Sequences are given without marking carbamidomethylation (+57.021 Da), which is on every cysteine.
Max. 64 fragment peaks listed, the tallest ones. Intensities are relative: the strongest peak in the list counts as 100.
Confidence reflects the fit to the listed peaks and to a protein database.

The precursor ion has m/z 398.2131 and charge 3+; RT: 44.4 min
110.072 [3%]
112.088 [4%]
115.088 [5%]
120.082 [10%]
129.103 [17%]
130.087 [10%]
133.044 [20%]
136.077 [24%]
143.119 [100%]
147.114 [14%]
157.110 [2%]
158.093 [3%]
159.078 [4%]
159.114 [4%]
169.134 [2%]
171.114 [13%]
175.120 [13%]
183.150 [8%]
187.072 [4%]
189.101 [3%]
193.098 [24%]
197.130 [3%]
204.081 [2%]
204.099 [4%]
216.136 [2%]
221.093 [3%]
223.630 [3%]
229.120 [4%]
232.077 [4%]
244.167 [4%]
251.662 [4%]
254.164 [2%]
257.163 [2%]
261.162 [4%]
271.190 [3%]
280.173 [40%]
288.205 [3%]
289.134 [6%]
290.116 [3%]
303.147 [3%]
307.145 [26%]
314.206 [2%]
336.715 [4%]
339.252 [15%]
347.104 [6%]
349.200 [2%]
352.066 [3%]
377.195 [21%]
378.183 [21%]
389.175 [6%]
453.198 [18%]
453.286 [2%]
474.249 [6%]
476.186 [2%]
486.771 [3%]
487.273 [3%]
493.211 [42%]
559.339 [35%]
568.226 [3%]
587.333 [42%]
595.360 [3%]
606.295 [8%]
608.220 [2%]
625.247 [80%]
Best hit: GYRPIIDACK, secure
Modifications: only the fixed ones; Elemental formula: C52H85N15O15S; Calculated mass: 1191.6070 Da; Precursor error: +8.7 ppm; Matched intensity: 47%; Bond coverage: 8 of 9; From protein: Aldehyde oxidase (AOX1, Q06278); Protein positions: 153-162; Measured neutral mass: 1191.617 Da; Order not fixed by the main ion series: G1-Y2
Peaks accounted for: 493.21 y4; 587.33 b5; 559.34 a5; 307.15 y2; 193.10 a2; 136.08 imm(Y); 377.20 b3; 378.18 y3; 133.04 imm(C(cam)); 129.10 y1-H2O; 147.11 y1; 130.09 y1-NH3; 606.30 y5; 474.25 b4; 347.10 internal-DAC; 289.13 y2-H2O; 112.09 imm(R-NH3); 487.27 y8++ M+1; 189.10 b3++; 486.77 y8++; 290.12 y2-NH3; 221.09 b2; 476.19 y4-NH3; 349.20 a3

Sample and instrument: The analysed material came from Homo sapiens. Conditions of this sample: method: Q Exactive, LC-MS/MS. Fragmentation was done with HCD.